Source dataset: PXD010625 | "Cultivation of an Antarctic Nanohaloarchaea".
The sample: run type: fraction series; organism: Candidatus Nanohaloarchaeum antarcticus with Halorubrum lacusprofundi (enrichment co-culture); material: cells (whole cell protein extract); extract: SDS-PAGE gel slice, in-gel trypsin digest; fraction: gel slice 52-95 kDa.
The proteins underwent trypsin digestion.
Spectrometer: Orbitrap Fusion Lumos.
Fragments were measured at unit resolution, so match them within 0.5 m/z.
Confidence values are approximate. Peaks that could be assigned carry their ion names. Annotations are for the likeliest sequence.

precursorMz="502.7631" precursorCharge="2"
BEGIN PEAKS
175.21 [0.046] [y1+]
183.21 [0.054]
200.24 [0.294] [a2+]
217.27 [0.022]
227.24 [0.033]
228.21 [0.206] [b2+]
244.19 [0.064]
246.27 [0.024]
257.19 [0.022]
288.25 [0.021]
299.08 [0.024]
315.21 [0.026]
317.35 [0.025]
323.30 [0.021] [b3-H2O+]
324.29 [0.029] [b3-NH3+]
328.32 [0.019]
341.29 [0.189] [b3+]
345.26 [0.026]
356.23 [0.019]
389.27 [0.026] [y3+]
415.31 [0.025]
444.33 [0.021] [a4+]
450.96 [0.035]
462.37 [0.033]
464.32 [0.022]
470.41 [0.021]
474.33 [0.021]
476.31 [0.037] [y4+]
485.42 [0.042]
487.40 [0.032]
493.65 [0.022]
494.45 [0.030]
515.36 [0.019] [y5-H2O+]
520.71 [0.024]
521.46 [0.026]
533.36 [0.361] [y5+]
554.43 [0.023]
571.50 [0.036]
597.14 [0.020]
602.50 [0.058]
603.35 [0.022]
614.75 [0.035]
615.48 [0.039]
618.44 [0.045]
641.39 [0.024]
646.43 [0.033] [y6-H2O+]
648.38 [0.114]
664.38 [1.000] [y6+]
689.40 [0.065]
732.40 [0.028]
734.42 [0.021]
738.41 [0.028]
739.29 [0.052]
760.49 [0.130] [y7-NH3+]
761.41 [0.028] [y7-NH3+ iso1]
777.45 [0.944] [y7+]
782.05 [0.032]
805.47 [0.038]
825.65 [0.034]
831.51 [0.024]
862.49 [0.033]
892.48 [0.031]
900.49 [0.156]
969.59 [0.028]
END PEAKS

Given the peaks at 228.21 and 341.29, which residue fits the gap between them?
Gap: 113.08 | Match: leucine or isoleucine (L/I) | Residue mass: 113.08

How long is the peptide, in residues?
9 amino acid residues.

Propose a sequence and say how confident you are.
- NLIMGSVDR, high, 99%

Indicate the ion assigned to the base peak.
For m/z 664.38, the assignment is y6+: the last 6 residues (MGSVDR), charge 1+.

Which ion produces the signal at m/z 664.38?
m/z 664.38 is assigned as y6+, that is, the last 6 residues (MGSVDR), charge 1+.

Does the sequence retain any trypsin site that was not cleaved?
None.